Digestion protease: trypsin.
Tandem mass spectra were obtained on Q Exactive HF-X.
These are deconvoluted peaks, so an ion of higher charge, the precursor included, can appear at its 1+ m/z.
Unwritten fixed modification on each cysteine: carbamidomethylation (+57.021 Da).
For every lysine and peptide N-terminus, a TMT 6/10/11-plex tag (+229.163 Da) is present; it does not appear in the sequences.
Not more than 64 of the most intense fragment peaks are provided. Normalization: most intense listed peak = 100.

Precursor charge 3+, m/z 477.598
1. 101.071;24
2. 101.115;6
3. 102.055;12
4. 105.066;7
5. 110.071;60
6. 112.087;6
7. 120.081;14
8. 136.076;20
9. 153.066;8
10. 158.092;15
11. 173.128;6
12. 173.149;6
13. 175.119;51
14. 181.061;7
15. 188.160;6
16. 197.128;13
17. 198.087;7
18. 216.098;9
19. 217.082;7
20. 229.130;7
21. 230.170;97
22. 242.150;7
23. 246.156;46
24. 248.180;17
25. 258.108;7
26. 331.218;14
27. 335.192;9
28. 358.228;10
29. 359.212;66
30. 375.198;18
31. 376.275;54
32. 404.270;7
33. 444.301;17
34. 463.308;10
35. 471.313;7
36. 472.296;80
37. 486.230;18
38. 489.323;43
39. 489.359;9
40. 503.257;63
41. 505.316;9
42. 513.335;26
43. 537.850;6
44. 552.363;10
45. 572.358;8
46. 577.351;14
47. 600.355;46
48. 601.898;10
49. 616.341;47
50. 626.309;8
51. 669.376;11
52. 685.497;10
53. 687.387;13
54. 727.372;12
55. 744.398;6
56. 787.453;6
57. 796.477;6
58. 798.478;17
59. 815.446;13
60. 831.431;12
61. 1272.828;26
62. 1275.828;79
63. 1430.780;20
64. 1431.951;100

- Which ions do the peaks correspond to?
  y1 = 175.119 | y2 = 246.156 | y3 = 375.198 | y4 = 503.257 | y5 = 616.341 | y6 = 744.398 | y7 = 831.431 | b1 = 359.212 | b2 = 472.296 | b3 = 600.355 | b4 = 687.387 | b5 = 815.446 | y1-NH3 = 158.092 | y2-NH3 = 229.130 | y4-NH3 = 486.230 | y6-NH3 = 727.372 | b4-H2O = 669.376 | a1 = 331.218 | a2 = 444.301 | a3 = 572.358 | a5 = 787.453 | precursor = 1430.780 | imm Q = 101.071 | imm E = 102.055 | imm R-NH3 = 112.087 | whole tag = 230.170

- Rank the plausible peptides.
  1. ELQSQIQEAR	0.99

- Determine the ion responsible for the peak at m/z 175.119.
  m/z 175.119 = y1; the last residue (R), charge 1+.

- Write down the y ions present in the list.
  y1, y2, y3, y4, y5, y6 and y7.

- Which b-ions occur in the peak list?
  b1, b2, b3, b4 and b5.